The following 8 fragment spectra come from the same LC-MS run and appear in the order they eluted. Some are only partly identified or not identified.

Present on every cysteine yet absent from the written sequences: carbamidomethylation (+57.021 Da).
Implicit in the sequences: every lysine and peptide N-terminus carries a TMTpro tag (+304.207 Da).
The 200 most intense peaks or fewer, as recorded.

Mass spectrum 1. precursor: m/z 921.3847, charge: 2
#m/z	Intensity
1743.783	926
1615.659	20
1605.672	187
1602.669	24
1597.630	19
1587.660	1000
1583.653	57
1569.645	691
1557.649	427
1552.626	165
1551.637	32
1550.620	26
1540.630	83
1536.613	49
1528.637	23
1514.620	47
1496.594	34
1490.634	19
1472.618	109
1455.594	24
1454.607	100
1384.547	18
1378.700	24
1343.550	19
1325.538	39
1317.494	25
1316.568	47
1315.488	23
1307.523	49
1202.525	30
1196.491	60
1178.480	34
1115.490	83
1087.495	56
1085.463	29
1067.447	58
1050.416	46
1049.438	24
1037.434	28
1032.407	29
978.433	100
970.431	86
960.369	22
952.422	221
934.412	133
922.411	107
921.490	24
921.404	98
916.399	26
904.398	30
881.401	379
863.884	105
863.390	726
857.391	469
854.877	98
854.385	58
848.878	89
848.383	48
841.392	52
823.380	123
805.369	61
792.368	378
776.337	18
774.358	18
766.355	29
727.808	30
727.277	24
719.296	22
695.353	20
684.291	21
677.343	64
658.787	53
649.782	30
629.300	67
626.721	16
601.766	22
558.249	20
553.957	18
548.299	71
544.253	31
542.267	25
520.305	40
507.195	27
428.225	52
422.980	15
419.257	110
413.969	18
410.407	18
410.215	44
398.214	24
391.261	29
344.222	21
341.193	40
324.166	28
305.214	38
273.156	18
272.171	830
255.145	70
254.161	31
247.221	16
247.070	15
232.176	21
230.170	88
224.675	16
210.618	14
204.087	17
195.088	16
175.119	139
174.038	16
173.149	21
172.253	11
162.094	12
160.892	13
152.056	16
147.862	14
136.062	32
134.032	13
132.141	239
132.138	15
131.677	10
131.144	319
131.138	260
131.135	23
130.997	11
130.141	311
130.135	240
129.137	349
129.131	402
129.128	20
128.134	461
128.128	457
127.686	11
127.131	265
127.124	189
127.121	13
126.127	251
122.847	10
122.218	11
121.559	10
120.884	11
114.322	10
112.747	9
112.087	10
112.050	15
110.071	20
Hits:
#1 NEEDEGHSNSS[Phospho]PR 98%
Peak labels: 175.119: y1, 272.171: y2, 727.277: y6, 419.257: b1, 548.299: b2, 677.343: b3, 792.368: b4, 978.433: b6, 1115.490: b7, 558.249: b7²⁺, 1202.525: b8, 601.766: b8²⁺, 1316.568: b9, 658.787: b9²⁺, 254.161: y2-H2O, 255.145: y2-NH3, 341.193: y3-H3PO4, 428.225: y4-H3PO4, 542.267: y5-H3PO4, 629.300: y6-H3PO4, 766.355: y7-H3PO4, 823.380: y8-H3PO4, 952.422: y9-H3PO4, 1067.447: y10-H3PO4, 1196.491: y11-H3PO4, 1325.538: y12-H3PO4, 774.358: b4-H2O, 649.782: b9-H2O²⁺, 1472.618: b11-H3PO4, 391.261: a1, 520.305: a2, 1087.495: a7, 110.071: imm. H, 112.087: imm. R-NH3, 305.214: cleaved tag, 126.127: reporter, 127.121: reporter, 127.124: reporter, 127.131: reporter, 128.128: reporter, 128.134: reporter, 129.128: reporter, 129.131: reporter, 129.137: reporter, 130.135: reporter, 130.141: reporter, 131.135: reporter, 131.138: reporter, 131.144: reporter, 132.138: reporter, 132.141: reporter

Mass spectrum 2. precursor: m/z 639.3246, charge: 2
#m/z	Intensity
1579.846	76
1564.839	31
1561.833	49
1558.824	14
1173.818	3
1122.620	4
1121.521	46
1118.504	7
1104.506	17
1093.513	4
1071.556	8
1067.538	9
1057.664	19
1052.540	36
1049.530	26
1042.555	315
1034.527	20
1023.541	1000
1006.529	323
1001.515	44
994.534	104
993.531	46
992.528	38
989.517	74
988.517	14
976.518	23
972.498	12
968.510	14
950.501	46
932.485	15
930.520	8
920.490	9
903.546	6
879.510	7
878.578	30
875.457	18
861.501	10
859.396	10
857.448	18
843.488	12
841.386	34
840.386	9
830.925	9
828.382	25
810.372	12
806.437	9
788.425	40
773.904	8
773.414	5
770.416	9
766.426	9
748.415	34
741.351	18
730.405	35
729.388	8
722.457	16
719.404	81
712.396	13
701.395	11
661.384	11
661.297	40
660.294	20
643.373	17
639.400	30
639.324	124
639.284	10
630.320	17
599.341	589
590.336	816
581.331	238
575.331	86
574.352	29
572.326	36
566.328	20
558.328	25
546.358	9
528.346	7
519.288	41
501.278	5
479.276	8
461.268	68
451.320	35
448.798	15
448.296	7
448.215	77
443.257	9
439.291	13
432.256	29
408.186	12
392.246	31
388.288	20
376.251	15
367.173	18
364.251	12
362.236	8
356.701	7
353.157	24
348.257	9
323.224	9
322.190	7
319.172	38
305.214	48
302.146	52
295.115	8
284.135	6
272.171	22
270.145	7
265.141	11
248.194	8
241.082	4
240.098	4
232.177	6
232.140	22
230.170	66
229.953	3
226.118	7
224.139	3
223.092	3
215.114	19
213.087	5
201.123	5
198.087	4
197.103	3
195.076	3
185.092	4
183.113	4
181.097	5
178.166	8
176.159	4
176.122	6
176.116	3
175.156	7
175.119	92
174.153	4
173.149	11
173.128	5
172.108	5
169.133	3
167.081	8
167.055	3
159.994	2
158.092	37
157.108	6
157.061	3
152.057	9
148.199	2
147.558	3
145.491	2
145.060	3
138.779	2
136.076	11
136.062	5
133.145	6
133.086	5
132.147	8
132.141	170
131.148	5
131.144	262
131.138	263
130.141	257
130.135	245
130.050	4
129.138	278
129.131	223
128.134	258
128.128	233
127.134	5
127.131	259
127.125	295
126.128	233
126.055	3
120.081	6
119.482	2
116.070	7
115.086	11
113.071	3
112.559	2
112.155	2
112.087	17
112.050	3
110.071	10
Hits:
#1 SS[Phospho]ISSISGR 98%
Peak labels: 175.119: y1, 232.140: y2, 319.172: y3, 432.256: y4, 519.288: y5, 719.404: y7, 392.246: b1, 157.108: y1-H2O, 158.092: y1-NH3, 215.114: y2-NH3, 302.146: y3-NH3, 501.278: y5-H2O, 701.395: y7-H2O, 788.425: y8-H3PO4, 461.268: b2-H3PO4, 574.352: b3-H3PO4, 661.384: b4-H3PO4, 741.351: b4-H2O, 748.415: b5-H3PO4, 828.382: b5-H2O, 861.501: b6-H3PO4, 364.251: a1, 590.336: p-H3PO4²⁺, 630.320: p-H2O²⁺, 639.324: p²⁺, 112.087: imm. R-NH3, 305.214: cleaved tag, 126.128: reporter, 127.125: reporter, 127.131: reporter, 127.134: reporter, 128.128: reporter, 128.134: reporter, 129.131: reporter, 129.138: reporter, 130.135: reporter, 130.141: reporter, 131.138: reporter, 131.144: reporter, 131.148: reporter, 132.141: reporter, 132.147: reporter, 133.145: reporter, 176.122: y1+i

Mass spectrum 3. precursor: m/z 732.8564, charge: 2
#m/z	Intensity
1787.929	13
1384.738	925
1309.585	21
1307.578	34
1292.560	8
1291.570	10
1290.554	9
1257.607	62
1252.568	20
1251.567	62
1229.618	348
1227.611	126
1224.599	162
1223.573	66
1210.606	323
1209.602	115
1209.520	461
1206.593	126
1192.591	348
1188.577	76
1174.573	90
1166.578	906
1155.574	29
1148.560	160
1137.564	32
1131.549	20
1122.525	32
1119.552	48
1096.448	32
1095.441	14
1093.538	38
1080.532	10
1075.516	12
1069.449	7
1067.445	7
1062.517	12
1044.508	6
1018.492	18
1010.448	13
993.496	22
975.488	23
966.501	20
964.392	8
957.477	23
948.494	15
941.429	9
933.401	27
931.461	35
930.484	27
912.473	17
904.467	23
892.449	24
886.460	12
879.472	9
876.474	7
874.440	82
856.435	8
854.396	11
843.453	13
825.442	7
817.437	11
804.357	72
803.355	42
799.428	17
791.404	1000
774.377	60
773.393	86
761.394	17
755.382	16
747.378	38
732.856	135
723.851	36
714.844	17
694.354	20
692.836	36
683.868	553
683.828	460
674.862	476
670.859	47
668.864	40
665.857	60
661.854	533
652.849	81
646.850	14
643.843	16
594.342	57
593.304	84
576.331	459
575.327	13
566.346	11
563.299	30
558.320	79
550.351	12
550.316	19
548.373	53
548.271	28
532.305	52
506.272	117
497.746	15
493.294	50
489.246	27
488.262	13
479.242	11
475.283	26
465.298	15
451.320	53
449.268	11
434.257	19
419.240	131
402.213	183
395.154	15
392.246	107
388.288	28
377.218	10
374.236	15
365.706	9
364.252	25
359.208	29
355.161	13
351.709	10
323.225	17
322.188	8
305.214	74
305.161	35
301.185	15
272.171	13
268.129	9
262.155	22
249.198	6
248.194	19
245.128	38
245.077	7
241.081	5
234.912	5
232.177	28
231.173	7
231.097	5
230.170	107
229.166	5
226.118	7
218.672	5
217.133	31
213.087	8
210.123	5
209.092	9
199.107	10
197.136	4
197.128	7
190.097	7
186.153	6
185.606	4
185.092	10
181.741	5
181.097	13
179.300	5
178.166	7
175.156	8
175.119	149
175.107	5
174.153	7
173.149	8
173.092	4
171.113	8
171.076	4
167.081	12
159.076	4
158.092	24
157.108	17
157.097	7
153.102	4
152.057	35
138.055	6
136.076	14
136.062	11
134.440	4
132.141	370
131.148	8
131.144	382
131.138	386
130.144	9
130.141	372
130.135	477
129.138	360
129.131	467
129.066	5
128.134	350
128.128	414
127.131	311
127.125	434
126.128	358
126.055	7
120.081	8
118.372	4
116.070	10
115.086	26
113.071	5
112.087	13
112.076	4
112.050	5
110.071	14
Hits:
#1 STT[Phospho]PTSSPFR 98%
Peak labels: 175.119: y1, 322.188: y2, 419.240: y3, 506.272: y4, 593.304: y5, 694.354: y6, 791.404: y7, 392.246: b1, 493.294: b2, 157.108: y1-H2O, 158.092: y1-NH3, 305.161: y2-NH3, 402.213: y3-NH3, 488.262: y4-H2O, 489.246: y4-NH3, 773.393: y7-H2O, 774.377: y7-NH3, 874.440: y8-H3PO4, 975.488: y9-H3PO4, 475.283: b2-H2O, 576.331: b3-H3PO4, 854.396: b5-H2O, 941.429: b6-H2O, 948.494: b7-H3PO4, 364.252: a1, 465.298: a2, 683.868: p-H3PO4²⁺, 723.851: p-H2O²⁺, 732.856: p²⁺, 112.087: imm. R-NH3, 120.081: imm. F, 305.214: cleaved tag, 126.128: reporter, 127.125: reporter, 127.131: reporter, 128.128: reporter, 128.134: reporter, 129.131: reporter, 129.138: reporter, 130.135: reporter, 130.141: reporter, 130.144: reporter, 131.138: reporter, 131.144: reporter, 131.148: reporter, 132.141: reporter

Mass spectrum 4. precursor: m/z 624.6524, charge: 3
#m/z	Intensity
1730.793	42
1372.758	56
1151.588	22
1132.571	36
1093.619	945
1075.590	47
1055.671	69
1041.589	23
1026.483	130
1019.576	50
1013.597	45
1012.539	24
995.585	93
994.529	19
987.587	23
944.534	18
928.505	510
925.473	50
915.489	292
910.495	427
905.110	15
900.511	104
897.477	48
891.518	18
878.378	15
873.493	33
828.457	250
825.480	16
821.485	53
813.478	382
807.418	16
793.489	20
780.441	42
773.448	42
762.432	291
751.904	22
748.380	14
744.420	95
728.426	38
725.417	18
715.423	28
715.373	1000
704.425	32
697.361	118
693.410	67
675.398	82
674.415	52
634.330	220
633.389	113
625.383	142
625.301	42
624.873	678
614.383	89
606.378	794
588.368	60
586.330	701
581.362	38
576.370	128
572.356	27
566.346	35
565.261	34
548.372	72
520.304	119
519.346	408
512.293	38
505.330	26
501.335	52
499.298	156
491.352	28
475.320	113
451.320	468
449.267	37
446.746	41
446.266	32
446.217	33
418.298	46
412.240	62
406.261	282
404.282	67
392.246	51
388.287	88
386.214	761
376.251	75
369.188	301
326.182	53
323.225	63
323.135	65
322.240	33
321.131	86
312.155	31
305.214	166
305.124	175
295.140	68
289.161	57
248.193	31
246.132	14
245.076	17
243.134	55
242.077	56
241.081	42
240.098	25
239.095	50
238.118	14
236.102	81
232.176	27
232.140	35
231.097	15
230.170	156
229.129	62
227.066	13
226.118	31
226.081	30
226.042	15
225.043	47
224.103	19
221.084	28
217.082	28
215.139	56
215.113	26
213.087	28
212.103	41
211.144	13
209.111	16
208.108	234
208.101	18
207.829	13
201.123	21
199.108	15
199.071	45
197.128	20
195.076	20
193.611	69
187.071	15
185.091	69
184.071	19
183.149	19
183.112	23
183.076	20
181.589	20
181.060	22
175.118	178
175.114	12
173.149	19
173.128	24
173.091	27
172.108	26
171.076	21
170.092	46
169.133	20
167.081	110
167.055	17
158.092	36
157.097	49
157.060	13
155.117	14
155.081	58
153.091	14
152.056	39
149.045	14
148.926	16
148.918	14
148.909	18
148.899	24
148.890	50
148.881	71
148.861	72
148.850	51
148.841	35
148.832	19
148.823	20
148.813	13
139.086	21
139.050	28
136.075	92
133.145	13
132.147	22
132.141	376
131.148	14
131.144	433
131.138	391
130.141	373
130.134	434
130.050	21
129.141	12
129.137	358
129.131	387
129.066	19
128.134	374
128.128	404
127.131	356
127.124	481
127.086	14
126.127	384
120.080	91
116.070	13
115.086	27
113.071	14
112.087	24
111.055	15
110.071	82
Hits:
#1 TISSS[Phospho]PSIESLPGGR 95%
Peak labels: 175.118: y1, 232.140: y2, 289.161: y3, 386.214: y4, 193.611: y4²⁺, 499.298: y5, 586.330: y6, 715.373: y7, 828.457: y8, 915.489: y9, 1012.539: y10, 406.261: b1, 519.346: b2, 606.378: b3, 693.410: b4, 158.092: y1-NH3, 215.113: y2-NH3, 369.188: y4-NH3, 697.361: y7-H2O, 897.477: y9-H2O, 994.529: y10-H2O, 501.335: b2-H2O, 588.368: b3-H2O, 675.398: b4-H2O, 762.432: b5-H3PO4, 1026.483: b7-H2O, 491.352: a2, 127.086: int. PG-CO, 155.081: int. PG, 157.097: int. PS-CO, 167.081: int. PS-H2O, 173.128: int. IS-CO, 183.112: int. IS-H2O, 183.149: int. LP-CO, 185.091: int. PS, 199.071: int. ES-H2O, 201.123: int. IS, 211.144: int. LP, 212.103: int. PGG, 215.139: int. IE-CO, 217.082: int. ES, 243.134: int. IE, 112.087: imm. R-NH3, 305.214: cleaved tag, 126.127: reporter, 127.124: reporter, 127.131: reporter, 128.128: reporter, 128.134: reporter, 129.131: reporter, 129.137: reporter, 129.141: reporter, 130.134: reporter, 130.141: reporter, 131.138: reporter, 131.144: reporter, 131.148: reporter, 132.141: reporter, 132.147: reporter, 133.145: reporter

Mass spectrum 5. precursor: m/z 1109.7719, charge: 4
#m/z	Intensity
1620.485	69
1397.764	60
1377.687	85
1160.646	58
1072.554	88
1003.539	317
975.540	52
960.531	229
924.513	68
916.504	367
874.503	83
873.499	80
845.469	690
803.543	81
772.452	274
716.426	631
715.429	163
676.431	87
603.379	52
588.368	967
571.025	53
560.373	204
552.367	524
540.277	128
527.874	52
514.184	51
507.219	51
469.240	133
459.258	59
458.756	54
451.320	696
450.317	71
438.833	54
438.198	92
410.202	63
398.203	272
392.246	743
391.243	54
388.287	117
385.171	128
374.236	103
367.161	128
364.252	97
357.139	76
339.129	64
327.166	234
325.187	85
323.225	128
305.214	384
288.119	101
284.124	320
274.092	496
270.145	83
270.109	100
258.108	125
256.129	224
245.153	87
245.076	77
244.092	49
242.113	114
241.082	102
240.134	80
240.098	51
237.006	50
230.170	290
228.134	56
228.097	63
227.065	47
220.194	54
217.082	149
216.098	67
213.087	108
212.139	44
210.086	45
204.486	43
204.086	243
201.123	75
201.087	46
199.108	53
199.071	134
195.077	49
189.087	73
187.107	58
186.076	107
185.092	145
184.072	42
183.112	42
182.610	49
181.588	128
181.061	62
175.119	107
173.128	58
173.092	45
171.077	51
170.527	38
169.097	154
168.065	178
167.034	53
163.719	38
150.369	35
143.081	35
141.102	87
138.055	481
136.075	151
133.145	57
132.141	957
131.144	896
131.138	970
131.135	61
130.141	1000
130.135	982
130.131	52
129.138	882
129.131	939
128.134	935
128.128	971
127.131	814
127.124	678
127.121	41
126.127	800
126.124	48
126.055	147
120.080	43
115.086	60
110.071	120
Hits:
#1 SPVQEASSATDTDTNSQEDPADTASVS[Phospho]SLSLSTGYTK 15%
#2 SPVQEASSATDTDTNS[Phospho]QEDPADTASVSSLSLSTGYTK 15%
#3 SPVQEASSATDTDTNSQEDPADTASVSS[Phospho]LSLSTGYTK 15%
#4 SPVQEASSATDTDTNSQEDPADTAS[Phospho]VSSLSLSTGYTK 15%
Peak labels (best match): 451.320: y1, 552.367: y2, 715.429: y3, 772.452: y4, 873.499: y5, 960.531: y6, 1160.646: y8, 392.246: b1, 588.368: b3, 716.426: b4, 845.469: b5, 916.504: b6, 1003.539: b7, 1377.687: b11, 1072.554: b8-H2O, 364.252: a1, 560.373: a3, 975.540: a7, 141.102: int. PA-CO, 169.097: int. PA, 171.077: int. ST-H2O, 173.092: int. AT, 173.128: int. SL-CO, 183.112: int. SL-H2O, 185.092: int. DP-CO, 187.107: int. SV, 189.087: int. ST, 199.071: int. TD-H2O, 201.087: int. EA, 201.123: int. SL, 213.087: int. DP, 216.098: int. TN, 217.082: int. TD, 227.065: int. ED-H2O, 228.134: int. VQ, 240.098: int. QE-H2O, 245.076: int. ED, 258.108: int. QE, 270.109: int. EAS-H2O, 284.124: int. DPA, 288.119: int. EAS, 325.187: int. PVQ, 385.171: int. PADT, 136.075: imm. Y, 305.214: cleaved tag, 126.124: reporter, 126.127: reporter, 127.121: reporter, 127.124: reporter, 127.131: reporter, 128.128: reporter, 128.134: reporter, 129.131: reporter, 129.138: reporter, 130.131: reporter, 130.135: reporter, 130.141: reporter, 131.135: reporter, 131.138: reporter, 131.144: reporter, 132.141: reporter, 133.145: reporter, 874.503: y5+i

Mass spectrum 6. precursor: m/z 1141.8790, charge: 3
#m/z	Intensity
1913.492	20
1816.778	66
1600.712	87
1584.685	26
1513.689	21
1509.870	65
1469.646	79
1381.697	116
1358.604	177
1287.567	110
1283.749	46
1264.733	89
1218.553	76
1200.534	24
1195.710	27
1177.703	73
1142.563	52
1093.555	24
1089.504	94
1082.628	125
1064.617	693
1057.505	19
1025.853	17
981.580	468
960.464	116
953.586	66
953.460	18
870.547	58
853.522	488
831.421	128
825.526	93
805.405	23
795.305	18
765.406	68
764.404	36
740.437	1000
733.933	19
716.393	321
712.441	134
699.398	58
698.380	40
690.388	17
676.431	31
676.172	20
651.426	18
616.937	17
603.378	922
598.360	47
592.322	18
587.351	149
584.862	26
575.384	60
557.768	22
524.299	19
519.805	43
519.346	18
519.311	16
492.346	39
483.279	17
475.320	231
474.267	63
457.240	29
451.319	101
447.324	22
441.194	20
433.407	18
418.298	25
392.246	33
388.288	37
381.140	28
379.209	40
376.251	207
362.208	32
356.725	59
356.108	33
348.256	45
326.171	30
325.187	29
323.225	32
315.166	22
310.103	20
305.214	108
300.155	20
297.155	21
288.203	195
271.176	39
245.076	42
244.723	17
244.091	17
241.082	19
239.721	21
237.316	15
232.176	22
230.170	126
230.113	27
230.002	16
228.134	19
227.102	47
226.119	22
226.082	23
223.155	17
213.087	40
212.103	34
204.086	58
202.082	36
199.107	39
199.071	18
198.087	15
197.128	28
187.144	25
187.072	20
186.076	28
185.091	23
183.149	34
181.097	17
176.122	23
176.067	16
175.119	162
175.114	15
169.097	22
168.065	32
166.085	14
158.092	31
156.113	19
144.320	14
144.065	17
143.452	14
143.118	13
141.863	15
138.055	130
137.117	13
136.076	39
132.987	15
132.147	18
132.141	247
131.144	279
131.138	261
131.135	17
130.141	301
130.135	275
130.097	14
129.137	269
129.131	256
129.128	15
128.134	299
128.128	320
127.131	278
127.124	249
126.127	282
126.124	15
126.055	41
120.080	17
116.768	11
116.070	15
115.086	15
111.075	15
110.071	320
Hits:
#1 AVQHLQTISNLSENQAS[Phospho]EEEDELGELR 99%
Peak labels: 175.119: y1, 288.203: y2, 474.267: y4, 587.351: y5, 716.393: y6, 831.421: y7, 960.464: y8, 1089.504: y9, 1218.553: y10, 376.251: b1, 475.320: b2, 603.378: b3, 740.437: b4, 853.522: b5, 981.580: b6, 1082.628: b7, 1195.710: b8, 598.360: b8²⁺, 1509.870: b11, 158.092: y1-NH3, 271.176: y2-NH3, 457.240: y4-NH3, 698.380: y6-H2O, 1200.534: y10-H2O, 1287.567: y11-H3PO4, 1358.604: y12-H3PO4, 1600.712: y14-H3PO4, 1816.778: y16-H3PO4, 362.208: b4-NH3²⁺, 1064.617: b7-H2O, 1177.703: b8-H2O, 1264.733: b9-H2O, 690.388: b10-NH3²⁺, 348.256: a1, 447.324: a2, 575.384: a3, 712.441: a4, 825.526: a5, 953.586: a6, 187.072: int. GE, 202.082: int. SN, 212.103: int. QT-H2O, 226.082: int. EN-H2O, 228.134: int. VQ, 230.113: int. QT, 244.091: int. EN, 245.076: int. ED, 297.155: int. ISN-H2O, 300.155: int. ELG, 315.166: int. ISN, 379.209: int. QHL, 110.071: imm. H, 305.214: cleaved tag, 126.124: reporter, 126.127: reporter, 127.124: reporter, 127.131: reporter, 128.128: reporter, 128.134: reporter, 129.128: reporter, 129.131: reporter, 129.137: reporter, 130.135: reporter, 130.141: reporter, 131.135: reporter, 131.138: reporter, 131.144: reporter, 132.141: reporter, 132.147: reporter, 111.075: imm. H+i, 176.122: y1+i

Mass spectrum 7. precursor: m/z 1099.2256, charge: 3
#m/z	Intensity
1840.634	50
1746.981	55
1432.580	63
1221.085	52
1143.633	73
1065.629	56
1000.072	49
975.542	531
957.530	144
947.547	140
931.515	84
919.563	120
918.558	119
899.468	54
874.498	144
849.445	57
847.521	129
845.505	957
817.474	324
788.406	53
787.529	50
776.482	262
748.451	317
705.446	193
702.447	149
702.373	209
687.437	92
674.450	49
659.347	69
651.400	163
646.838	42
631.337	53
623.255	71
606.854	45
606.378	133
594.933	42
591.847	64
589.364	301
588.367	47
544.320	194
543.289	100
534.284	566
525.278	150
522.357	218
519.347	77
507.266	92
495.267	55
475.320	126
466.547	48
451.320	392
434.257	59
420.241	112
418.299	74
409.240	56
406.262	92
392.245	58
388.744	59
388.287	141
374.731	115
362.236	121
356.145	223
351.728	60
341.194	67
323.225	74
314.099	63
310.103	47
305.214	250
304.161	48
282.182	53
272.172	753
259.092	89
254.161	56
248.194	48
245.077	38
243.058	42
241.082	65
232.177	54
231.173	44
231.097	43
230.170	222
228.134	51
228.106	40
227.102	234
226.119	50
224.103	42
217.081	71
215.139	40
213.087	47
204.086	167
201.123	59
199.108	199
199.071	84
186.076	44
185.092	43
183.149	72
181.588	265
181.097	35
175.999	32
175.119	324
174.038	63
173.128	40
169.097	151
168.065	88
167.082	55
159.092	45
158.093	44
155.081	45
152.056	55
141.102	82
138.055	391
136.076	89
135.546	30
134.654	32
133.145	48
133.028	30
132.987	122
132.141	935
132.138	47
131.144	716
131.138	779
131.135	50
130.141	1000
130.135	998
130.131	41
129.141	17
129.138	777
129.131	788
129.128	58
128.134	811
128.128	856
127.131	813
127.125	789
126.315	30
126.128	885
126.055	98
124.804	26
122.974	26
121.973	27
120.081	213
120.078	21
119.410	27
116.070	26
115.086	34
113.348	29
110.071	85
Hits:
#1 GLNLDGTPALSTLGGFS[Phospho]PASKPSS[Phospho]PR 70%
#2 GLNLDGTPALS[Phospho]TLGGFSPASKPSS[Phospho]PR 15%
#3 GLNLDGTPALST[Phospho]LGGFSPASKPSS[Phospho]PR 5%
#4 GLNLDGTPALSTLGGFSPAS[Phospho]KPSS[Phospho]PR 5%
Peak labels (best match): 175.119: y1, 272.172: y2, 623.255: y5, 362.236: b1, 475.320: b2, 589.364: b3, 702.447: b4, 817.474: b5, 874.498: b6, 975.542: b7, 1143.633: b9, 158.093: y1-NH3, 254.161: y2-H2O, 341.194: y3-H3PO4, 525.278: y5-H3PO4, 606.854: y9-H3PO4²⁺, 646.838: y9-H2O²⁺, 957.530: b7-H2O, 674.450: a4, 947.547: a7, 228.134: int. LGG, 282.182: int. PAL, 120.081: imm. F, 305.214: cleaved tag, 126.128: reporter, 127.125: reporter, 127.131: reporter, 128.128: reporter, 128.134: reporter, 129.128: reporter, 129.131: reporter, 129.138: reporter, 129.141: reporter, 130.131: reporter, 130.135: reporter, 130.141: reporter, 131.135: reporter, 131.138: reporter, 131.144: reporter, 132.138: reporter, 132.141: reporter, 133.145: reporter

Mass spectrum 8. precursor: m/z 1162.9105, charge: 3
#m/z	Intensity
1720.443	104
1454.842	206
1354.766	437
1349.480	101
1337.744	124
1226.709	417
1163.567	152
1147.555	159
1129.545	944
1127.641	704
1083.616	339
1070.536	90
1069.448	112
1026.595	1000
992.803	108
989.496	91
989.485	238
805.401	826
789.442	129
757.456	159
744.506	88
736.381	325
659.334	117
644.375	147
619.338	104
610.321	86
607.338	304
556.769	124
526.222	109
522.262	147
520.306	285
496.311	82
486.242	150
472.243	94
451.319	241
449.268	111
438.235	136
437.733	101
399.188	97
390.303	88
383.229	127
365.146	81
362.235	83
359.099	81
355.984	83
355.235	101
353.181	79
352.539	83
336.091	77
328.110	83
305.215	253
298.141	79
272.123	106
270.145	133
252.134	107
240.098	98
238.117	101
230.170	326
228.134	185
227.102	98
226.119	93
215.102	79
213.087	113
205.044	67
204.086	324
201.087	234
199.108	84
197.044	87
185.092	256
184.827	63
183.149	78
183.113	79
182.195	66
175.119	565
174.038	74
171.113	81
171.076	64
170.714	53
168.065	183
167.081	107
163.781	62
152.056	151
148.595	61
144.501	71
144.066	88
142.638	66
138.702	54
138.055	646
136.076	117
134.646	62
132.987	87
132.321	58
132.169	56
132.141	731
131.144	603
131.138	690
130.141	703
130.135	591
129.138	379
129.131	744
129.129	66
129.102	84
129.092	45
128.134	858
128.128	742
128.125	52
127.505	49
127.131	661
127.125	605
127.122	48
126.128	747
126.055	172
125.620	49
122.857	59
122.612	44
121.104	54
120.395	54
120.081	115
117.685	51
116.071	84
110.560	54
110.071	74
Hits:
#1 GSASES[Phospho]PSASVAEATTTDVQVTPTALLQLDR 95%
Peak labels: 175.119: y1, 644.375: y5, 757.456: y6, 1026.595: y9, 1127.641: y10, 1226.709: y11, 1354.766: y12, 362.235: b1, 449.268: b2, 520.306: b3, 607.338: b4, 736.381: b5, 1337.744: y12-NH3, 805.401: b6-H3PO4, 989.485: b8-H3PO4, 1069.448: b8-H2O, 1147.555: b10-H3PO4, 252.134: int. PTA-H2O, 270.145: int. PTA, 272.123: int. AEA, 355.235: int. LLQ, 383.229: int. PTAL, 496.311: int. PTALL, 305.215: cleaved tag, 126.128: reporter, 127.122: reporter, 127.125: reporter, 127.131: reporter, 128.125: reporter, 128.128: reporter, 128.134: reporter, 129.129: reporter, 129.131: reporter, 129.138: reporter, 130.135: reporter, 130.141: reporter, 131.138: reporter, 131.144: reporter, 132.141: reporter

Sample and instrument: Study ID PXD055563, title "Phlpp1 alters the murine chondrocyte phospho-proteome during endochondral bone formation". Sample organism: Mus musculus. Peptides were generated by digestion with trypsin. The experiment used Orbitrap Fusion Lumos as its mass spectrometer.